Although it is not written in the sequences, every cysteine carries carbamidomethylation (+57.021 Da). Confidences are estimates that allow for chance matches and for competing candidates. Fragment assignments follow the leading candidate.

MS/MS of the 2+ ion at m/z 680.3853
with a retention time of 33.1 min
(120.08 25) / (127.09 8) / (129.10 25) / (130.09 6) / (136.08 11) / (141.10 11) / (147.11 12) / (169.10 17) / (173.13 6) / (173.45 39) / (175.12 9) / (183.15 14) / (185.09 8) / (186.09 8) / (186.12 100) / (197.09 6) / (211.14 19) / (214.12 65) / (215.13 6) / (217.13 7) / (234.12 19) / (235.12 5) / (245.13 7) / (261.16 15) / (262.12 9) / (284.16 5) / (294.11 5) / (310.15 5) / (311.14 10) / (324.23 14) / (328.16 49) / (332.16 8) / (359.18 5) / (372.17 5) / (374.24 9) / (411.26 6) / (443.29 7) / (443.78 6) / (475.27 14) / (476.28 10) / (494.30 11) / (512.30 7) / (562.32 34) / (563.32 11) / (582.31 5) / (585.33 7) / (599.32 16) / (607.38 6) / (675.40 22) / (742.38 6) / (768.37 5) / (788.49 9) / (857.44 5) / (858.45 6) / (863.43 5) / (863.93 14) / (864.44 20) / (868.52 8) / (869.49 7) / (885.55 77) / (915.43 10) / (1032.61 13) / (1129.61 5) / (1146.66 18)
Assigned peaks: 147.11: y1 +K; 261.16: y2 +N; 374.24: y3 +L; 562.32: y5 +ST; 675.40: y6 +I; 788.49: y7 +I; 885.55: y8 +P; 1032.61: y9 +F; 1146.66: y10 +N; 214.12: b2 +NV; 328.16: b3 +N; 129.10: y1-18; 130.09: y1-17; 868.52: y8-17; 1129.61: y10-17; 197.09: b2-17; 310.15: b3-18; 311.14: b3-17; 186.12: a2; 183.15: internal PI-28; 211.14: internal PI; 217.13: internal FP-28; 234.12: internal NF-28; 245.13: internal FP; 262.12: internal NF; 324.23: internal PII; 359.18: internal NFP; 411.26: internal PIIS; 120.08: imm(F)
Top hit: NVNFPIISTLNK - 99%
Share of listed intensity explained: 65%; Backbone bonds with an ion: 9 of 11; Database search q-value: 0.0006; From protein: Diguanylate phosphodiesterase (HMPREF0397_1836, D5RF50); Organism: Fusobacterium nucleatum; Residues whose order the peaks leave open: N1-V2, S8-T9

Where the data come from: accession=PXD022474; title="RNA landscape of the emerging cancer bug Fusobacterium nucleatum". This one is from Fusobacterium nucleatum subsp. nucleatum ATCC 23726. Sample conditions: strain: ATCC 23726. For digestion, trypsin was used. Acquisition details: instrument Orbitrap Fusion, fragmentation HCD.